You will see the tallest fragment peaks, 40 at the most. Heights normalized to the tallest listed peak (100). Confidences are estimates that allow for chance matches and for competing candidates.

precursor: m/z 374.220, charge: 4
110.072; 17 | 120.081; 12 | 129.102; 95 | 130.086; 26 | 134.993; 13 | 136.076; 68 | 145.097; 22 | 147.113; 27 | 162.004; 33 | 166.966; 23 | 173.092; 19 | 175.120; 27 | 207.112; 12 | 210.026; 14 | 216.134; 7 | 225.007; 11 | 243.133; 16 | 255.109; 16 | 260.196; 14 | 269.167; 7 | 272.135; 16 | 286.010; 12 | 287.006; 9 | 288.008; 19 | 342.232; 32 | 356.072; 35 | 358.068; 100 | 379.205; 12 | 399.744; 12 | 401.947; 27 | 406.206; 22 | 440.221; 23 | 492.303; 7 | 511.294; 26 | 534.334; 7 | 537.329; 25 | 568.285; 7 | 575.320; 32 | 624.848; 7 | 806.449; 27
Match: DRPAAGKDIRPAVK
Posterior probability: 99%
PTMs: none
Calculated mass: 1492.8474 Da
Explained intensity: 31%
Bonds covered: 8 of 13
Protein's organism: Pseudomonas aeruginosa
Interpreted peaks: 147.113 = y1 | 342.232 = y6^2 | 399.744 = y7^2 | 492.303 = y9^2 | 272.135 = b2 | 440.221 = b4 | 568.285 = b6 | 406.206 = b8^2 | 624.848 = b12^2 | 129.102 = y1-H2O | 130.086 = y1-NH3 | 255.109 = b2-NH3

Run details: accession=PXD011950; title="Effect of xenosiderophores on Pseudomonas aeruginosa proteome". Species sampled: Pseudomonas aeruginosa PAO1. Protease: trypsin. These spectra were measured on Q Exactive.